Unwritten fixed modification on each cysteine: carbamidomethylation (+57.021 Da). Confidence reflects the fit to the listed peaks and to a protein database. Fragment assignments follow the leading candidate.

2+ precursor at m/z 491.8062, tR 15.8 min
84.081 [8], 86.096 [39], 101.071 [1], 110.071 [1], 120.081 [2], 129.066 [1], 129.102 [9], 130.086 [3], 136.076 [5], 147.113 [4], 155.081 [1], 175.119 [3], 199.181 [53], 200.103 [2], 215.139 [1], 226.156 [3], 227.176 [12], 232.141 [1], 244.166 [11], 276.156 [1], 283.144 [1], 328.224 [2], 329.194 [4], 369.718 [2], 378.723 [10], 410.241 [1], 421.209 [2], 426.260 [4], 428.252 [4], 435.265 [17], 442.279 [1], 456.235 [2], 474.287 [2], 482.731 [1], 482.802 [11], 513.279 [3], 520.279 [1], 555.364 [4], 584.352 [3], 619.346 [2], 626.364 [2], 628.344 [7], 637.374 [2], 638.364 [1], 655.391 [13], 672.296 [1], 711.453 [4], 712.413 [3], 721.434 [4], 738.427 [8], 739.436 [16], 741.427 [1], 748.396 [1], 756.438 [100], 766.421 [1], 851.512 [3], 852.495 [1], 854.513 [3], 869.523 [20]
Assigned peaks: [(147.11, "y1"), (244.17, "y2"), (428.25, "y4"), (584.35, "y5"), (655.39, "y6"), (756.44, "y7"), (378.72, "y7^2+"), (869.52, "y8"), (435.27, "y8^2+"), (227.18, "b2"), (328.22, "b3"), (555.36, "b5"), (129.10, "y1-H2O"), (130.09, "y1-NH3"), (226.16, "y2-H2O"), (410.24, "y4-H2O"), (637.37, "y6-H2O"), (638.36, "y6-NH3"), (738.43, "y7-H2O"), (369.72, "y7-H2O^2+"), (851.51, "y8-H2O"), (852.50, "y8-NH3"), (426.26, "y8-H2O^2+"), (721.43, "b7-H2O"), (199.18, "a2"), (482.80, "precursor-H2O^2+"), (215.14, "LT internal"), (329.19, "TAR internal"), (442.28, "LTAR internal"), (84.08, "Imm-K-NH3"), (86.10, "Imm-L/I")]
Proposed peptides:
  LLTARPSPK | secure
Precursor error: +0.7 ppm
Bonds covered: 7 of 8
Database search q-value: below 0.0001
Residues whose order the peaks leave open: P6-S7

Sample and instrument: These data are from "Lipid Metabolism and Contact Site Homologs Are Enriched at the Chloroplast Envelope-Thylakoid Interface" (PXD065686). Organism of origin: Lathyrus oleraceus. The study asks how lipids move from the chloroplast envelope to the thylakoid membrane, testing for direct membrane contacts. Pea chloroplast membranes were split into inner envelope and thylakoid fractions and then separated on continuous sucrose gradients. Serial gradient fractions were profiled by proteomics to find proteins enriched in an intermediate-density membrane population. Sample conditions: material: chloroplast membrane fraction; extract: sucrose gradient membrane fraction, in-gel tryptic digest. The peptides come from proteins digested with trypsin. Spectra from Orbitrap Eclipse.